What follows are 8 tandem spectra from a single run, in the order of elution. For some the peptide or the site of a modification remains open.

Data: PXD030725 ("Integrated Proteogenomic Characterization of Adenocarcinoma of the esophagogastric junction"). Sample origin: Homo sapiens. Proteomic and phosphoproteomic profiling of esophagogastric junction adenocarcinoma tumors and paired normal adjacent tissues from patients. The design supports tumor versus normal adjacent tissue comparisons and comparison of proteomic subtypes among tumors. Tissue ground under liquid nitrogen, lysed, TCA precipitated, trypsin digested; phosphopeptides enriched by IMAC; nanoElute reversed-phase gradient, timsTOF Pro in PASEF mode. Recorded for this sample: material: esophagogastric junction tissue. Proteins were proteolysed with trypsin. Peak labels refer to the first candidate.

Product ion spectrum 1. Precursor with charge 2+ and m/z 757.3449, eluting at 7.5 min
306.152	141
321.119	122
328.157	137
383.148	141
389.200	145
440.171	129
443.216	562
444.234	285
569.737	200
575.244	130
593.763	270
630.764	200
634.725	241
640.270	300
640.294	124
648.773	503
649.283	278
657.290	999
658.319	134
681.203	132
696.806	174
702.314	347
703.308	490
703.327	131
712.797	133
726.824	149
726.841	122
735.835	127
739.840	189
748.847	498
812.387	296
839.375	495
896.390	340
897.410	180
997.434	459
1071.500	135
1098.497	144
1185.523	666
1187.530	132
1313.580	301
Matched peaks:
mz,ion
443.216,y3
648.773,y11-NH3^2+
657.290,y11^2+
702.314,y5
748.847,prec-NH3^2+
812.387,b8
839.375,y6
896.390,y7
997.434,y8
1071.500,b10
1098.497,y9
1185.523,y10
1313.580,y11
Possible identities:
1. TVQSTTGHC[Carbamidomethyl]VHMR (99%)

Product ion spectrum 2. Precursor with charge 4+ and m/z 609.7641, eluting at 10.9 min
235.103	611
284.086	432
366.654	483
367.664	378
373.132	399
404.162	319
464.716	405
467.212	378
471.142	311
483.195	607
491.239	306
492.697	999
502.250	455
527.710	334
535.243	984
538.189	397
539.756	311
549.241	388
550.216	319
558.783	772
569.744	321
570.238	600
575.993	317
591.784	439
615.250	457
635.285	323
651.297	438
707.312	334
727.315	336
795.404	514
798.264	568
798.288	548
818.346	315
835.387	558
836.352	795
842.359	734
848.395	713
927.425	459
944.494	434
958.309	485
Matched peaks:
mz,ion
492.697,b8^2+
502.250,b4
549.241,b9^2+
570.238,y9^2+
707.312,y5
727.315,b13-H2O^2+
818.346,y6-H2O
836.352,y6
Possible identities:
1. HHQVHDDDLLSSSEEEC[Carbamidomethyl]KDR (90%)

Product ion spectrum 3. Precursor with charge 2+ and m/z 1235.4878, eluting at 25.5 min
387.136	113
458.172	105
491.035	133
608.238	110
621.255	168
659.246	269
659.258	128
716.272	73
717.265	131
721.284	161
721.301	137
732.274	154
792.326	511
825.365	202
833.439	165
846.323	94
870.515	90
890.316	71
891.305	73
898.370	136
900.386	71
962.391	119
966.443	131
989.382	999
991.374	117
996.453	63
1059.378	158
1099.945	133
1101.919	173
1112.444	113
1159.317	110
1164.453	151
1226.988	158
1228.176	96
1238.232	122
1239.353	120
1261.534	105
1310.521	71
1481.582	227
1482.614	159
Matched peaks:
mz,ion
387.136,int. PEC[Carbamidomethyl]
458.172,int. APEC[Carbamidomethyl]
659.246,b7
717.265,int. PEC[Carbamidomethyl]AC[Carbamidomethyl]V
721.301,y6
792.326,y7
890.316,b9
989.382,b10
1164.453,y10
1226.988,prec-NH3^2+
1310.521,y11-NH3
1481.582,y13
Possible identities:
1. SGGAPEC[Carbamidomethyl]AC[Carbamidomethyl]VPGYQEDAN[Deamidated]GNC[Carbamidomethyl]QK (50%)
2. SGGAPEC[Carbamidomethyl]AC[Carbamidomethyl]VPGYQEDANGN[Deamidated]C[Carbamidomethyl]QK (10%)
Same sequence; the site is what is uncertain.

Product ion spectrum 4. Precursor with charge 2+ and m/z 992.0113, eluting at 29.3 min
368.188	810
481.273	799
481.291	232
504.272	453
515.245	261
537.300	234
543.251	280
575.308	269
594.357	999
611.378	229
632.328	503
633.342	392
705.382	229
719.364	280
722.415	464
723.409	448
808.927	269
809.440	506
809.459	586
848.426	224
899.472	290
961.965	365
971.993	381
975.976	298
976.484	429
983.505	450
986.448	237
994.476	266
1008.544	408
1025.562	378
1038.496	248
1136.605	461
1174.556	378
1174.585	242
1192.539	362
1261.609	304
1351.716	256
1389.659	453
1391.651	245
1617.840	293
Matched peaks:
mz,ion
368.188,b4
481.273,b5
504.272,y4
515.245,y10-NH3^2+
575.308,y5
594.357,b6
632.328,y6
705.382,b7-NH3
719.364,y7
722.415,b7
809.459,b8
899.472,y17-NH3^2+
983.505,prec-NH3^2+
1008.544,b10
1136.605,b11
1174.585,y11
1261.609,y12
1351.716,b13
1389.659,y13
Possible identities:
1. [Delta:H(2)C(2)]-AAAQLLQSQAQQSGAQQTK (90%)

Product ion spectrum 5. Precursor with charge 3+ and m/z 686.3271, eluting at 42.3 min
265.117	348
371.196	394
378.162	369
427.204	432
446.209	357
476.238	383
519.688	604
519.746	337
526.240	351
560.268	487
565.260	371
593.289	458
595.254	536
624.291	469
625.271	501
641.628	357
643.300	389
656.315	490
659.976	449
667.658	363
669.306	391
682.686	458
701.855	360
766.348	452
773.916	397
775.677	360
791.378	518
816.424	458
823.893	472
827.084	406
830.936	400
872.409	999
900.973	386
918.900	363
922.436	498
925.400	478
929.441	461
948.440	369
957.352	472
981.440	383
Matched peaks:
mz,ion
371.196,y6^2+
560.268,b5-H2O
625.271,y5-NH3
872.409,y16^2+
929.441,y8
Possible identities:
1. VDVYTTHSPAGTSVQNMLH (55%)

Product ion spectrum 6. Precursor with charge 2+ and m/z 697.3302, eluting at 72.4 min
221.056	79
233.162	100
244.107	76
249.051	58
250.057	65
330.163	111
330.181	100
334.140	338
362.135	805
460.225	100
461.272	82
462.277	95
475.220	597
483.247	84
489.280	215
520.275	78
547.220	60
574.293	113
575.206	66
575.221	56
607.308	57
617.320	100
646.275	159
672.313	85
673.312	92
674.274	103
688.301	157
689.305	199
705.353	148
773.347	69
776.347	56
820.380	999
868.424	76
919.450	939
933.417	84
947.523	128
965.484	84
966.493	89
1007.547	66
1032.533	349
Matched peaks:
mz,ion
221.056,a2
244.107,int. GW
249.051,b2
334.140,a3
362.135,b3
460.225,y8^2+
475.220,b4
489.280,y4
574.293,b5
689.305,b6
705.353,y6
776.347,b7
820.380,y7
919.450,y8
1032.533,y9
Possible identities:
1. C[Trioxidation]PLLVDSEGWVK (85%)

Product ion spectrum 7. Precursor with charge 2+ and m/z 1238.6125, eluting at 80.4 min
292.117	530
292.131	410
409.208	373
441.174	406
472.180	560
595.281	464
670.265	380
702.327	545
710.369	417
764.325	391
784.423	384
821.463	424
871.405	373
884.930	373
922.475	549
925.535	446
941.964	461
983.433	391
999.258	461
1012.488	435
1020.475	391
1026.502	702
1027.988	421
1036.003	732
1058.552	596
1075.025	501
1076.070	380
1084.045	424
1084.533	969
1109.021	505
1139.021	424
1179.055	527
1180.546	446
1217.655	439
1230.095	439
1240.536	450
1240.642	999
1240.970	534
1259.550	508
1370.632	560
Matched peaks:
mz,ion
292.131,y2-H2O
409.208,y3
441.174,int. NPND
595.281,y4
821.463,y6
884.930,b16^2+
1075.025,b19-H2O^2+
1084.045,b19^2+
1217.655,y10
1230.095,prec-NH3^2+
1259.550,b11
Possible identities:
1. LFNPNDDGKEEPPTTLLWVQY (80%)

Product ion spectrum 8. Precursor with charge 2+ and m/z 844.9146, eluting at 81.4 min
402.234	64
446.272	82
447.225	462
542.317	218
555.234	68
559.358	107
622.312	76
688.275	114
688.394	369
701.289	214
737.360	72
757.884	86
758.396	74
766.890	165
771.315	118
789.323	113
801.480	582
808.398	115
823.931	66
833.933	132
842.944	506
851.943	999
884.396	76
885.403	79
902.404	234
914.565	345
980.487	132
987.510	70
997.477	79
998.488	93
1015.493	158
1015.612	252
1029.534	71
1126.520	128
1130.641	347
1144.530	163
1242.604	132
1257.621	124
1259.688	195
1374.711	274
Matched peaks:
mz,ion
447.225,y4
542.317,b5
1242.604,b11
Possible identities:
1. IISLDPSDC[Carbamidomethyl]LQPLSM (60%)